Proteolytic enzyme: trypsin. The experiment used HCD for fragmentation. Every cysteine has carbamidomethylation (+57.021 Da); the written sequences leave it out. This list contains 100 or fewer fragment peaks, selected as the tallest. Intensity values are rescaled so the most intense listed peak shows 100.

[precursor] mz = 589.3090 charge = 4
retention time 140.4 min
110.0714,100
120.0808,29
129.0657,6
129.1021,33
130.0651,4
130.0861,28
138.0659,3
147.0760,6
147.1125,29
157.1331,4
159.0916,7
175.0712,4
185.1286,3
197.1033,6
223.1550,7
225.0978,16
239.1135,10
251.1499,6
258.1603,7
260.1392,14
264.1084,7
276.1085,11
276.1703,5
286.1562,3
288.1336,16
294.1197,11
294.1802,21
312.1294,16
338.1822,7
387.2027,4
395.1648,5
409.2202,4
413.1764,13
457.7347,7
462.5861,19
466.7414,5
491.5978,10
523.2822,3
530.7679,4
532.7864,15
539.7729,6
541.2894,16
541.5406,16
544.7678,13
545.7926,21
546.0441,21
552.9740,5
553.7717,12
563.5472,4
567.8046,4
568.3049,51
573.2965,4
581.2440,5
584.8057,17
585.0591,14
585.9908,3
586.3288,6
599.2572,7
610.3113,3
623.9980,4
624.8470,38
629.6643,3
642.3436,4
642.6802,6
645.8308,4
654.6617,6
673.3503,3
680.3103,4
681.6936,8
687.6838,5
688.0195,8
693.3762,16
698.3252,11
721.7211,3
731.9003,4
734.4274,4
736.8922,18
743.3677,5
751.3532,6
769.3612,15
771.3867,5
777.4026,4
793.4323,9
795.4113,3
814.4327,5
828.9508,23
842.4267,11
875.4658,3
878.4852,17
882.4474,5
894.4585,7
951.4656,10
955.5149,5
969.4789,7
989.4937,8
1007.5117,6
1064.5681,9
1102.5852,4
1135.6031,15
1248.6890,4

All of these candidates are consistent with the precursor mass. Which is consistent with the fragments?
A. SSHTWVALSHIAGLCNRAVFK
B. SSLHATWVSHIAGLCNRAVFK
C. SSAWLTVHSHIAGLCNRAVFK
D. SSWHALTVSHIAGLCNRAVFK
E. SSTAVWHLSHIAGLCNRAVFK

Choice A (SSHTWVALSHIAGLCNRAVFK). b and y ions matched to peaks: 32 for A, 22 for B, 22 for C, 22 for D and 24 for E.

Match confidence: 99%
Matched peaks: 147.11 y1, 294.18 y2, 734.43 y6, 894.46 y7, 1064.57 y9, 532.79 y9^2, 1135.60 y10, 568.30 y10^2, 1248.69 y11, 624.85 y11^2, 693.38 y12^2, 462.59 y12^3, 736.89 y13^2, 491.60 y13^3, 793.43 y14^2, 828.95 y15^2, 552.97 y15^3, 878.49 y16^2, 585.99 y16^3, 545.79 y19^4, 175.07 b2, 312.13 b3, 413.18 b4, 599.26 b5, 698.33 b6, 769.36 b7, 882.45 b8, 969.48 b9, 553.77 b10^2, 610.31 b11^2, 645.83 b12^2, 654.66 b18^3, 687.68 b19^3, 129.10 y1-18, 130.09 y1-17, 276.17 y2-18, 294.12 b3-18, 395.16 b4-18, 581.24 b5-18, 680.31 b6-18, 751.35 b7-18, 951.47 b9-18, 544.77 b10-18^2, 147.08 a2, 584.81 precursor-18^4, 129.07 internal AG, 157.13 internal AL-28, 185.13 internal AL, 197.10 internal SH-28, 223.16 internal HI-28, 225.10 internal SH, 239.11 internal HT, 251.15 internal HI, 258.16 internal WV-28, 260.14 internal TW-28, 286.16 internal WV, 288.13 internal TW, 338.18 internal LSH, 387.20 internal TWV, 409.22 internal ALSH, 110.07 imm H, 120.08 imm F, 159.09 imm W, 546.04 y19^4+i, 585.06 precursor-18^4+i, 586.33 y16^3+i, 688.02 b19^3+i